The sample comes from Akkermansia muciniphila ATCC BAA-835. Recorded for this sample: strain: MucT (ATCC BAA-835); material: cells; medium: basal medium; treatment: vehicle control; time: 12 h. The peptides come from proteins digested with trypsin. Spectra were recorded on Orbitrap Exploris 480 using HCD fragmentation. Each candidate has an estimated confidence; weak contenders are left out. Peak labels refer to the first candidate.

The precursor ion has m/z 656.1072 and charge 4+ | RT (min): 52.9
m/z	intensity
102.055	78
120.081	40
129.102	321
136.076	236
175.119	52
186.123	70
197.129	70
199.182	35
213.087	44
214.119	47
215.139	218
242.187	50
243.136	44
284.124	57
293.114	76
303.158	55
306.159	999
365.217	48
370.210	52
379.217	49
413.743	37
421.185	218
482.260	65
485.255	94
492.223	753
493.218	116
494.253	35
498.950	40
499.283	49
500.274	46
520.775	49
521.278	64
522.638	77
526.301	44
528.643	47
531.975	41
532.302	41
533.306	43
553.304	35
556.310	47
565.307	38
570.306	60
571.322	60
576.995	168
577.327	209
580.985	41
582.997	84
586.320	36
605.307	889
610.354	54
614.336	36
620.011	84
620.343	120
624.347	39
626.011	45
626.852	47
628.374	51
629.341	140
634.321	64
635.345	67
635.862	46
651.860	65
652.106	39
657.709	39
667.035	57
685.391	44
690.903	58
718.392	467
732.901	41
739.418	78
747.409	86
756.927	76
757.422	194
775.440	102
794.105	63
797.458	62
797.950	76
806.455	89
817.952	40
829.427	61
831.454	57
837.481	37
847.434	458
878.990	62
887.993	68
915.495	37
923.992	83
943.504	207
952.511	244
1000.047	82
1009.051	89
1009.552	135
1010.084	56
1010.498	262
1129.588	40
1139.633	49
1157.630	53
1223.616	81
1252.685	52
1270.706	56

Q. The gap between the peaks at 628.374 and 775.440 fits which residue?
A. The step is 147.066; phenylalanine (F) has residue mass 147.068 and matches it.

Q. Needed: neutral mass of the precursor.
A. 2620.400 Da [(m/z − 1.00728) × 4].

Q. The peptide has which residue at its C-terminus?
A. R, arginine.

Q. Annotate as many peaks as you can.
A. 175.119 = y1 +R, 306.159 = y2 +M, 421.185 = y3 +D, 492.223 = y4 +A, 605.307 = y5 +L, 303.158 = y5^2, 718.392 = y6 +I, 847.434 = y7 +E, 1010.498 = y8 +Y, 1223.616 = y10 +NV, 732.901 = y12^2 +LK, 817.952 = y14^2 +AV, 923.992 = y16^2 +PD, 831.454 = y21^3, 243.136 = b2 +EL, 500.274 = b4 +KE, 628.374 = b5 +K, 775.440 = b6 +F, 494.253 = b8^2 +PD, 1157.630 = b10 +AV, 1270.706 = b11 +L, 635.862 = b11^2, 756.927 = b13^2 +KN, 806.455 = b14^2 +V, 887.993 = b15^2 +Y, 952.511 = b16^2 +E, 635.345 = b16^3, 1009.051 = b17^2 +I, 829.427 = y7-H2O, 482.260 = b4-H2O, 610.354 = b5-H2O, 757.422 = b6-H2O, 379.217 = b6-H2O^2, 485.255 = b8-H2O^2, 520.775 = b9-H2O^2, 570.306 = b10-H2O^2, 1252.685 = b11-H2O, 626.852 = b11-H2O^2, 690.903 = b12-H2O^2, 797.458 = b14-H2O^2, 797.950 = b14-NH3^2, 878.990 = b15-H2O^2, 943.504 = b16-H2O^2, 1000.047 = b17-H2O^2, 102.055 = a1, 215.139 = a2, 651.860 = precursor-NH3^4, 186.123 = int(NV-CO), 213.087 = int(PD), 214.119 = int(NV), 242.187 = int(LK), 284.124 = int(PDA), 293.114 = int(YE), 533.306 = int(KEKF), 120.081 = imm F, 136.076 = imm Y, 652.106 = precursor-NH3^4 isotope, 1009.552 = b17^2 isotope

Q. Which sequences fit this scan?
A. ELKEKFPDAVLKNVYEILADMR
Reliability: very high, 99%

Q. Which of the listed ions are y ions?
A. y1, y2, y3, y4, y5, y6, y7, y8, y10, y12, y14, y16 and y21.